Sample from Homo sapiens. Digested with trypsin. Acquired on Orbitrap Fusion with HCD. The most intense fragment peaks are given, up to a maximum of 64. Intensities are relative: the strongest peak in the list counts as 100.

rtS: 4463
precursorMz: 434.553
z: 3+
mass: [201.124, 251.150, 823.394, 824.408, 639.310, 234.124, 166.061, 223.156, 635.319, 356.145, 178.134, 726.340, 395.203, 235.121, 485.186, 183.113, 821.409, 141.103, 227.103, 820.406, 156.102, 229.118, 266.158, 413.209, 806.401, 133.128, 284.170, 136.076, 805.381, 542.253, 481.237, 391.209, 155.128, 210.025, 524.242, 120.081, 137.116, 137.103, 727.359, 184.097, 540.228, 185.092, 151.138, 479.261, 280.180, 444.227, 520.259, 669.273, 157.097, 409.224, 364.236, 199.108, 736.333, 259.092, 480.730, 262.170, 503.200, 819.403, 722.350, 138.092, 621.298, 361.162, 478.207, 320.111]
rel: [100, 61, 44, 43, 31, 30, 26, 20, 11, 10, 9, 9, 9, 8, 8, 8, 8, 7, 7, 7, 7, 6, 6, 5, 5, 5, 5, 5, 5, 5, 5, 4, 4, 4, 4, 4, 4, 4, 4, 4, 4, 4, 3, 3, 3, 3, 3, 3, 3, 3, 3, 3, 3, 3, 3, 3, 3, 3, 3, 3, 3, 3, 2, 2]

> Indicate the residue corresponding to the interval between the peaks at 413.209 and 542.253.
That is a gap of 129.044, so it matches glutamate (E) (residue mass 129.043).

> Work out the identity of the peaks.
155.128: y1 +K(+8), 284.170: y2 +E, 413.209: y3 +E, 542.253: y4 +E, 639.310: y5 +P, 726.340: y6 +S, 823.394: y7 +P, 480.730: y8 2+ +H, 229.118: b2 +DL, 479.261: b4 +LH, 137.116: y1-H2O, 266.158: y2-H2O, 395.203: y3-H2O, 524.242: y4-H2O, 621.298: y5-H2O, 805.381: y7-H2O, 201.124: a2, 356.145: PEE internal, 364.236: LLH internal, 485.186: PEEE internal, 540.228: PSPEE internal, 669.273: PSPEEE internal

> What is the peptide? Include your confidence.
DLLHPSPEEEK(+8)
How sure: 99%
Also possible: n/a